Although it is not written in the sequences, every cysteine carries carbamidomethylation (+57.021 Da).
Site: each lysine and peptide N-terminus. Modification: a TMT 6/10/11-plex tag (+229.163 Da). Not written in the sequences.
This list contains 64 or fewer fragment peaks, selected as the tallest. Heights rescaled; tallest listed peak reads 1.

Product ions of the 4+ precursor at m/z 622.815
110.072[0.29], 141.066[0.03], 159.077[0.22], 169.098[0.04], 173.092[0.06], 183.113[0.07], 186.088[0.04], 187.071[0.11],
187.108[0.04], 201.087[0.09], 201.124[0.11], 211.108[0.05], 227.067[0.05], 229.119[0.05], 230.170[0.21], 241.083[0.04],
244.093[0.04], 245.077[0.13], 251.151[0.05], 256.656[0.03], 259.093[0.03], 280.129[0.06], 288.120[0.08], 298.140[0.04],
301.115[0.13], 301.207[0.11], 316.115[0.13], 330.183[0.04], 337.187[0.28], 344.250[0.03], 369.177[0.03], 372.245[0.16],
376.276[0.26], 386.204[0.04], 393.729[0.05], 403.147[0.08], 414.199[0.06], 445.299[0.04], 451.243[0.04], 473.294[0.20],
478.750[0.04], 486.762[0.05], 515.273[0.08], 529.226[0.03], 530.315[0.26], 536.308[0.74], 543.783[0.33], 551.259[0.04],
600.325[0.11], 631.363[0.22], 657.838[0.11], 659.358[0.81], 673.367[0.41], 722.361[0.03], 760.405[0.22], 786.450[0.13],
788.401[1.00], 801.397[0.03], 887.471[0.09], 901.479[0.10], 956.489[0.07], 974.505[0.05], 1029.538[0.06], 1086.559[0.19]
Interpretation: AATGEEVSAEDLGGADLHCK
Certainty: 99%
Modifications: only the fixed ones | Molecular formula: C98[13C]8H172N26[15N]2O38S | Calculated mass: 2487.2317 Da | Intensity explained: 95% | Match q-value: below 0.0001 | From protein: Probable methylcrotonoyl-CoA carboxylase beta chain, mitochondrial (Mccc2, Q9V9A7) | Residues: 248-267 | Measured neutral mass: 2487.231 Da
Peak identities:
110.072[0.29] (Imm-H), 141.066[0.03] (int. TG-H2O), 159.077[0.22] (int. TG), 169.098[0.04] (int. VS-H2O), 173.092[0.06] (int. AT), 183.113[0.07] (none), 186.088[0.04] (int. GGA), 187.071[0.11] (int. GE),
187.108[0.04] (int. VS), 201.087[0.09] (int. AE), 201.124[0.11] (int. EV-CO), 211.108[0.05] (int. EV-H2O), 227.067[0.05] (int. ED-H2O), 229.119[0.05] (int. EV), 230.170[0.21] (cleaved tag), 241.083[0.04] (int. EE-H2O),
244.093[0.04] (int. GAD), 245.077[0.13] (int. ED), 251.151[0.05] (int. LH), 256.656[0.03] (none), 259.093[0.03] (int. EE), 280.129[0.06] (none), 288.120[0.08] (int. TGE), 298.140[0.04] (none),
301.115[0.13] (int. GGAD), 301.207[0.11] (b1), 316.115[0.13] (int. GEE), 330.183[0.04] (none), 337.187[0.28] (y3++), 344.250[0.03] (a2), 369.177[0.03] (none), 372.245[0.16] (b2),
376.276[0.26] (y1), 386.204[0.04] (none), 393.729[0.05] (y4++), 403.147[0.08] (int. SAED), 414.199[0.06] (none), 445.299[0.04] (a3), 451.243[0.04] (y5++), 473.294[0.20] (b3),
478.750[0.04] (none), 486.762[0.05] (y6++), 515.273[0.08] (y7++), 529.226[0.03] (none), 530.315[0.26] (b4), 536.308[0.74] (y2), 543.783[0.33] (y8++), 551.259[0.04] (none),
600.325[0.11] (y9++), 631.363[0.22] (a5), 657.838[0.11] (y10++), 659.358[0.81] (b5), 673.367[0.41] (y3), 722.361[0.03] (y11++), 760.405[0.22] (a6), 786.450[0.13] (y4),
788.401[1.00] (b6), 801.397[0.03] (y13++), 887.471[0.09] (b7), 901.479[0.10] (y5), 956.489[0.07] (b8-H2O), 974.505[0.05] (b8), 1029.538[0.06] (y7), 1086.559[0.19] (y8)

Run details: This one is from Drosophila melanogaster. Sample conditions: extract: iPOND streptavidin pull-down of EdU-labelled nascent chromatin; multiplexed conditions: EdU pulse and thymidine chase replicates. Proteolysis: trypsin. Fragmentation type: HCD.